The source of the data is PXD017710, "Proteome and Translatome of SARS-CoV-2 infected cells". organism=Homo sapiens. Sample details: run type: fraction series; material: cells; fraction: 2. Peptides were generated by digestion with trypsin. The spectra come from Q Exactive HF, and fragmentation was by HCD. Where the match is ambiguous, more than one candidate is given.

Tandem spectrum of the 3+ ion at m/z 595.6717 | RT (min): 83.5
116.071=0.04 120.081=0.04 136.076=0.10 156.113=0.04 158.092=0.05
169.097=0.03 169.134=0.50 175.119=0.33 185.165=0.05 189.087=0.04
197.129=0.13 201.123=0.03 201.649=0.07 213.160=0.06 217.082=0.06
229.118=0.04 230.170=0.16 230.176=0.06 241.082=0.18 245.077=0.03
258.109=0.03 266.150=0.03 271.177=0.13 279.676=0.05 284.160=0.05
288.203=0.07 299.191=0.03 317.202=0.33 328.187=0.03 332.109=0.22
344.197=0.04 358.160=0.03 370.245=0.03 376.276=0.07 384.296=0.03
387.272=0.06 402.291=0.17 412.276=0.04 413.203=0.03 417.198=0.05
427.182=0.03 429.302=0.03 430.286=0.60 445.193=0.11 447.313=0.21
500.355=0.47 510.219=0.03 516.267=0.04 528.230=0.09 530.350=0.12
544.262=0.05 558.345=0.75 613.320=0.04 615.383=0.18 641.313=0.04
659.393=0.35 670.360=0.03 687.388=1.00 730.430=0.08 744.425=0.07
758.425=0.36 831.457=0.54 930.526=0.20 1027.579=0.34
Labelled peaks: [(175.12, "y1 +R"), (288.20, "y2 +I"), (387.27, "y3 +V"), (500.36, "y4 +L"), (615.38, "y5 +D"), (744.43, "y6 +E"), (831.46, "y7 +S"), (930.53, "y8 +V"), (1027.58, "y9 +P"), (317.20, "b1 +[+229.1629]-S"), (430.29, "b2 +I"), (558.35, "b3 +Q"), (687.39, "b4 +E"), (758.43, "b5 +A"), (158.09, "y1-NH3"), (271.18, "y2-NH3"), (370.25, "y3-NH3"), (299.19, "y5-H2O(2+)"), (412.28, "b2-H2O"), (670.36, "b4-NH3"), (402.29, "a2"), (530.35, "a3"), (659.39, "a4"), (730.43, "a5"), (169.10, "int. AP"), (169.13, "int. PV-CO"), (185.17, "int. LV-CO"), (189.09, "int. SE-CO"), (197.13, "int. PV"), (201.12, "int. DL-CO"), (213.16, "int. LV"), (217.08, "int. SE"), (229.12, "int. DL"), (245.08, "int. ED"), (258.11, "int. QE"), (266.15, "int. PVS-H2O"), (284.16, "int. PVS"), (328.19, "int. DLV"), (332.11, "int. SED"), (358.16, "int. EDL"), (413.20, "int. PVSE"), (445.19, "int. SEDL"), (528.23, "int. PVSED"), (641.31, "int. PVSEDL"), (230.17, "tag ion")]
ID: [+229.1629]-SIQEAPVSEDLVIR [0.99]
Mods: a TMT 6/10/11-plex tag on the N-terminus
Calculated mass: 1783.9883 Da
Error: +2.8 ppm
Explained intensity: 87%
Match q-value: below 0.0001
Taxon: Homo sapiens
Observed mass: 1783.993 Da